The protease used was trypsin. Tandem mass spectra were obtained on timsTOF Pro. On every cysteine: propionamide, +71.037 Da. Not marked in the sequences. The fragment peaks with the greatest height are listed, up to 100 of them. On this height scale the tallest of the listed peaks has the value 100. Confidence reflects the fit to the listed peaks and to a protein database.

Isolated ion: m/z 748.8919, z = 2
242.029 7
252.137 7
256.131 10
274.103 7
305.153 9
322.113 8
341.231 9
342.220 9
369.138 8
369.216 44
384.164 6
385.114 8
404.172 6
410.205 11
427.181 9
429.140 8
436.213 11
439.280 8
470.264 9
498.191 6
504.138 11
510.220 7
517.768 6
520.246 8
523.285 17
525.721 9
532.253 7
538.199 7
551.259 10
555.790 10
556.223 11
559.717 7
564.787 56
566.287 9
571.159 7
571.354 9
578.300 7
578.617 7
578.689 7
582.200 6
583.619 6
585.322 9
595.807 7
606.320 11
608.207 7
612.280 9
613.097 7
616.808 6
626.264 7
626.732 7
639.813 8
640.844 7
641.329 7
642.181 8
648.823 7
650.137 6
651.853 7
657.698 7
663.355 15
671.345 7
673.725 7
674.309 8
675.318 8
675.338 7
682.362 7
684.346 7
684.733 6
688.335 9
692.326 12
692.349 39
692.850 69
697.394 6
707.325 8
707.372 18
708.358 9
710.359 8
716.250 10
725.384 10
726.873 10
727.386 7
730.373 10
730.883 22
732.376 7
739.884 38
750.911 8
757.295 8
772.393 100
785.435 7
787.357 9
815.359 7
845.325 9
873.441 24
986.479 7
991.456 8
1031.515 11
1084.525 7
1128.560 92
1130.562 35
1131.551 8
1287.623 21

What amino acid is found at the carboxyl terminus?
That is arginine (R).

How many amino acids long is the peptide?
It contains 16 residues.

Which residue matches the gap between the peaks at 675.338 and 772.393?
The spacing comes out at 97.055. That corresponds to proline (P), residue mass 97.053.

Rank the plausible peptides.
LPGTPGTTPPAASSSR (confidence 99%)

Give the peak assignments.
internal PGT (256.131); b4 (369.216); internal PGTPG (410.205); y4 (436.213); b6 (523.285); y12-H2O^2 (555.790); y12^2 (564.787); y6 (578.300); b7-H2O (606.320); y7 (675.338); y15^2 (692.349); b8-H2O (707.372); b8 (725.384); precursor-H2O^2 (739.884); y8 (772.393); y9 (873.441); y11 (1031.515); y12 (1128.560); b13-H2O (1130.562)

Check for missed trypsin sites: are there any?
No missed cleavages.

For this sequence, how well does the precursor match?
With a calculated m/z of 748.8888, the error comes to +4.1 ppm.

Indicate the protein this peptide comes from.
Dystrophia myotonica WD repeat-containing protein (DMWD, Q09019), residues 462 to 477.